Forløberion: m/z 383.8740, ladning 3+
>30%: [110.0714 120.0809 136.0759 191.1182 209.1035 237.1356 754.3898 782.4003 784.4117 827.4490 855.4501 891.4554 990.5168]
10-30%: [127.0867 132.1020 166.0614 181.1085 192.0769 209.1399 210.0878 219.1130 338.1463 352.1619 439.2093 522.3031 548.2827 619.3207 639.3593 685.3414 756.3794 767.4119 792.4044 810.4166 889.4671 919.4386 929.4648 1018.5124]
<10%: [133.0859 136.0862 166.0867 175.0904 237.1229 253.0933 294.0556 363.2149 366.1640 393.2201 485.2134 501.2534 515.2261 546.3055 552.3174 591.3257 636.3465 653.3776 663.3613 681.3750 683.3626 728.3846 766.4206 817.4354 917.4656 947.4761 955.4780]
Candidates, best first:
- AHEFLRYTI, probability 99%
Modifications: none | Theoretical neutral mass: 1148.5978 Da | Precursor error: +2.0 ppm | Bonds covered: 6 of 8 | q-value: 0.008 | Precursor neutral mass: 1148.600 Da
Peak annotations:
132.10	y1
552.32	y4
209.10	b2
338.15	b3
485.21	b4
917.47	b7
1018.51	b8
181.11	a2
889.47	a7
990.52	a8
546.31	internal EFLR
110.07	Imm-H
120.08	Imm-F
136.08	Imm-Y

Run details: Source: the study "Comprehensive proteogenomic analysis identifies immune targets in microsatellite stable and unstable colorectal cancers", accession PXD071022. Sample from Homo sapiens. HLA class I immunopeptidomics of primary colorectal tumours was combined with matched RNA-seq. The aim was to find tumour-associated and aberrantly expressed tumour-specific antigens, and to test whether microsatellite-stable tumours are antigen poor compared with microsatellite-unstable ones. Each tumour gave one immunoprecipitation, injected twice. Sample conditions: material: primary tumor tissue (colon); clinical group: colorectal adenocarcinoma; extract: HLA class I peptides (W6/32 immunoprecipitation). Proteolytic digestion was not part of the sample preparation. What were the spectra measured on? Orbitrap Ascend.